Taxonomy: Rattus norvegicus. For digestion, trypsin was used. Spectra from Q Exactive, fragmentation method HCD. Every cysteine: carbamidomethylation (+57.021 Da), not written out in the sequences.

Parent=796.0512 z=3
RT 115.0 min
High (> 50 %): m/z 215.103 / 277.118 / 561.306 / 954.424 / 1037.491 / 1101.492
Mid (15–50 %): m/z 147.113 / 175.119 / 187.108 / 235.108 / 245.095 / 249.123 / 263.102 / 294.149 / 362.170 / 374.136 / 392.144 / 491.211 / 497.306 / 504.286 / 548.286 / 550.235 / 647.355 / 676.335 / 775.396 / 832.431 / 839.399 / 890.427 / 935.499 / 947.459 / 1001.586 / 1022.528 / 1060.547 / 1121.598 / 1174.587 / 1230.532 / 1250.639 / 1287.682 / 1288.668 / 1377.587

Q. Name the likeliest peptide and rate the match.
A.
#1 PM[Oxidation]EISGTHTEINLDNAVEMIR (0.95)

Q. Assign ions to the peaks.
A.
* 175.119 = y1+
* 245.095 = b2+
* 374.136 = b3+
* 548.286 = y4+
* 550.235 = b10++
* 647.355 = y5+
* 832.431 = y7+
* 947.459 = y8+
* 1060.547 = y9+
* 1174.587 = y10+
* 1287.682 = y11+

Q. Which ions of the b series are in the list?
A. b2, b3 and b10.

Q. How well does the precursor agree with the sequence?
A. Taking 796.0508 as the calculated m/z, the error equals +0.6 ppm.